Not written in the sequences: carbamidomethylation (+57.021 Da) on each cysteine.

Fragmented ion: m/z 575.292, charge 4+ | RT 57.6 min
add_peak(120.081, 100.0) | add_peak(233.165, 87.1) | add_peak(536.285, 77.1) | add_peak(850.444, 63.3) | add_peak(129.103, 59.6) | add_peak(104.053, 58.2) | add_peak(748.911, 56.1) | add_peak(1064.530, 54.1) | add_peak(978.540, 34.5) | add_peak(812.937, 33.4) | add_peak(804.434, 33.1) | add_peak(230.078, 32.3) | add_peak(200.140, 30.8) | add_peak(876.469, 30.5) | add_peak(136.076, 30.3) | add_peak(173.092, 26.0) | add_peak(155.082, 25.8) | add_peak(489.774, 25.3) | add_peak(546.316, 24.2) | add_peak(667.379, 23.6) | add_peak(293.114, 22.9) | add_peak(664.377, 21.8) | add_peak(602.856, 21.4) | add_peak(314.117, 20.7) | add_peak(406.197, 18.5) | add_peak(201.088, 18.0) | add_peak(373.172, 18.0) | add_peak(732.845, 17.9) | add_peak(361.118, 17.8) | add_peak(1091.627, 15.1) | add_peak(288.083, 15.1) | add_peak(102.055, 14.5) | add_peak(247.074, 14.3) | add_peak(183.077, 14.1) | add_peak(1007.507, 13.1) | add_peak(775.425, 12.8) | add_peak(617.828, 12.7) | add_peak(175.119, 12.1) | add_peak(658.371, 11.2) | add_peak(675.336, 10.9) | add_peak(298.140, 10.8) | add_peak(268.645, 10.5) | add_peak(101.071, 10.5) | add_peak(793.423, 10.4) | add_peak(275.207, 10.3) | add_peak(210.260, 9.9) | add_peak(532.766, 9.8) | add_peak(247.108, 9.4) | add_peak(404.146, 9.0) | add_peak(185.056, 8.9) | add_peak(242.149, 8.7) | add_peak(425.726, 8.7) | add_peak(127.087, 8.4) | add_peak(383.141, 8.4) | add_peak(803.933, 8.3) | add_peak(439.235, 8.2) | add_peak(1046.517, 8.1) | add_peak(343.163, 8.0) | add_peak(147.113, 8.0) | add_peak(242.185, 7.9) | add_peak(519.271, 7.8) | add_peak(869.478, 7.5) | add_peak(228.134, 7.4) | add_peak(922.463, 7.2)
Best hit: EAMDNIQYEIIKGEKPTYR [0.99]
Molecular formula: C101H160N26O33S | Calculated monoisotopic mass: 2297.1362 Da | Bonds covered: 14 of 18 | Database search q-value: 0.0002 | Protein match: Iron-dependent hydrogenase (CD630_08930, Q18A87) | Neutral mass: 2297.139 Da | Residues whose order the peaks leave open: E1-A2, M3-N5, T17-Y18
Annotation: 101.071 is imm(Q), 102.055 is a1, 104.053 is imm(M), 136.076 is imm(Y), 173.092 is a2, 175.119 is y1, 183.077 is b2-H2O, 200.140 is int NI-CO, 201.088 is b2, 228.134 is int NI, 230.078 is int DN, 242.149 is int IQ, 242.185 is int IK, 247.074 is int MD, 268.645 is y4^2+, 293.114 is int YE, 314.117 is b3-H2O, 343.163 is int DNI, 361.118 is int MDN, 406.197 is int YEI, 425.726 is y7^2+, 439.235 is y3, 489.774 is y8^2+, 536.285 is y4, 546.316 is y9^2+, 602.856 is y10^2+, 658.371 is y11-H2O^2+, 664.377 is y5, 667.379 is y11^2+, 748.911 is y12^2+, 793.423 is y6, 803.933 is y13-H2O^2+, 804.434 is y13-NH3^2+, 812.937 is y13^2+, 850.444 is y7, 869.478 is y14^2+, 978.540 is y8, 1091.627 is y9

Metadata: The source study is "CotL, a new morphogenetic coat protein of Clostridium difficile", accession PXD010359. The specimen is from Clostridioides difficile 630. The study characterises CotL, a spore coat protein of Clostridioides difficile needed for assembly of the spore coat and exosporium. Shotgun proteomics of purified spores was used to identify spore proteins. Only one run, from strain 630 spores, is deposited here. Experimental condition: strain: 630; material: spores; extract: total spore proteins, urea 8 M. The sample was digested using trypsin. Instrument used: Q Exactive HF. Fragmentation used: HCD.